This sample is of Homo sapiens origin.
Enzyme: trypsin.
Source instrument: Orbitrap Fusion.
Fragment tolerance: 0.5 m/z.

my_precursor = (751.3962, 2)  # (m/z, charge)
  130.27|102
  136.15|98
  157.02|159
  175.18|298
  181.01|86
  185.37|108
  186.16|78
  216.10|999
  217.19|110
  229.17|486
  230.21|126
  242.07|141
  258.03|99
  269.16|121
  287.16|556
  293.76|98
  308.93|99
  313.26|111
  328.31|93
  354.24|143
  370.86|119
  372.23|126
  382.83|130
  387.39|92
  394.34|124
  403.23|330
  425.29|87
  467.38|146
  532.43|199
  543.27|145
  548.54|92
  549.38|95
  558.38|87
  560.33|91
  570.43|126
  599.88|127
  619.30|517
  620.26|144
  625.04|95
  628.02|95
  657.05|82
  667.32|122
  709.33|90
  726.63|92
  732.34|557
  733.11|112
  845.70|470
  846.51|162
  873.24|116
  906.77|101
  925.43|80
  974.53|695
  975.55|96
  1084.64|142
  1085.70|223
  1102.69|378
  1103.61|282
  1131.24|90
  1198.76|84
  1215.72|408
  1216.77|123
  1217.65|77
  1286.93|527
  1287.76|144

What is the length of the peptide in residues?
A total of 13 residues.

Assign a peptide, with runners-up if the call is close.
SQALQELISELDR (99%)

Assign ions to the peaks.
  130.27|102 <n/a>
  136.15|98 <n/a>
  157.02|159 <n/a>
  175.18|298 <y1>
  181.01|86 <n/a>
  185.37|108 <n/a>
  186.16|78 <n/a>
  216.10|999 <b2>
  217.19|110 <n/a>
  229.17|486 <n/a>
  230.21|126 <n/a>
  242.07|141 <n/a>
  258.03|99 <n/a>
  269.16|121 <b3-18>
  287.16|556 <b3>
  293.76|98 <n/a>
  308.93|99 <n/a>
  313.26|111 <n/a>
  328.31|93 <n/a>
  354.24|143 <n/a>
  370.86|119 <n/a>
  372.23|126 <a4>
  382.83|130 <n/a>
  387.39|92 <n/a>
  394.34|124 <n/a>
  403.23|330 <y3>
  425.29|87 <n/a>
  467.38|146 <n/a>
  532.43|199 <y4>
  543.27|145 <n/a>
  548.54|92 <n/a>
  549.38|95 <n/a>
  558.38|87 <n/a>
  560.33|91 <n/a>
  570.43|126 <n/a>
  599.88|127 <n/a>
  619.30|517 <y5>
  620.26|144 <y5 iso1>
  625.04|95 <n/a>
  628.02|95 <n/a>
  657.05|82 <n/a>
  667.32|122 <n/a>
  709.33|90 <n/a>
  726.63|92 <n/a>
  732.34|557 <y6>
  733.11|112 <n/a>
  845.70|470 <y7>
  846.51|162 <y7 iso1>
  873.24|116 <n/a>
  906.77|101 <n/a>
  925.43|80 <n/a>
  974.53|695 <y8>
  975.55|96 <y8 iso1>
  1084.64|142 <y9-18>
  1085.70|223 <n/a>
  1102.69|378 <y9>
  1103.61|282 <y9 iso1>
  1131.24|90 <n/a>
  1198.76|84 <n/a>
  1215.72|408 <y10>
  1216.77|123 <y10 iso1>
  1217.65|77 <n/a>
  1286.93|527 <y11>
  1287.76|144 <y11 iso1>